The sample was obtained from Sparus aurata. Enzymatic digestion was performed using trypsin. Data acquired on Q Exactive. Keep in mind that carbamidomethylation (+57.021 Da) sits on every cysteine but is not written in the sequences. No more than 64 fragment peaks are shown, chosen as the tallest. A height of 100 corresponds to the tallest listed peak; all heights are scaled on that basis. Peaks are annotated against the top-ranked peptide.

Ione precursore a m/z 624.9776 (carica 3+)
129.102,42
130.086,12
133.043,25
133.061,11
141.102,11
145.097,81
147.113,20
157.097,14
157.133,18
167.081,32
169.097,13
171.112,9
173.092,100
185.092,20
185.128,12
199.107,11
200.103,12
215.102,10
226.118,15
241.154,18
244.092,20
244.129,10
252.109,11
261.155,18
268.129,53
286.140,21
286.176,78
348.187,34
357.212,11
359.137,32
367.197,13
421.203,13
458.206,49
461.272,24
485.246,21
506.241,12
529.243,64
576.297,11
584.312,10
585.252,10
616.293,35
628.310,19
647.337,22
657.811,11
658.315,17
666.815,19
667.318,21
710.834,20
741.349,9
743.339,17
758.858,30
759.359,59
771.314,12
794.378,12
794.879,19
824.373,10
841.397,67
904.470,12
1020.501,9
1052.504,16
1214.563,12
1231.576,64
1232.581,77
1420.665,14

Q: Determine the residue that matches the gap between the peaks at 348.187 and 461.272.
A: That is a gap of 113.085, so it matches leucine or isoleucine (L/I) (residue mass 113.084).

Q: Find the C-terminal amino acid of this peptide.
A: Lysine, i.e. K.

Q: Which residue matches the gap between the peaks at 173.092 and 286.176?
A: Difference 113.084, in line with leucine or isoleucine (L/I) (residue mass 113.084).

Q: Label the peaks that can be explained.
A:
y1 147.113
y2 261.155
y3 348.187
y4 461.272
y5 576.297
y6 647.337
y8 904.470
y11 1231.576
y11++ 616.293
y12++ 666.815
y14++ 758.858
y15++ 794.378
b2 173.092
b3 286.176
b4 357.212
y1-H2O 129.102
y1-NH3 130.086
y2-NH3 244.129
y12-H2O++ 657.811
a2 145.097
PST-H2O internal 268.129
PST internal 286.140
PDDEK internal 585.252
y12-H2O++ isotope 658.315
y12++ isotope 667.318
y15++ isotope 794.879
y11 isotope 1232.581

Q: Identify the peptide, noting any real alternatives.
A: TAIAPSTPDDEKADISNK (confidence 99%)

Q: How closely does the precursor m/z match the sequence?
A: A theoretical m/z of 624.9777 puts the error at -0.1 ppm.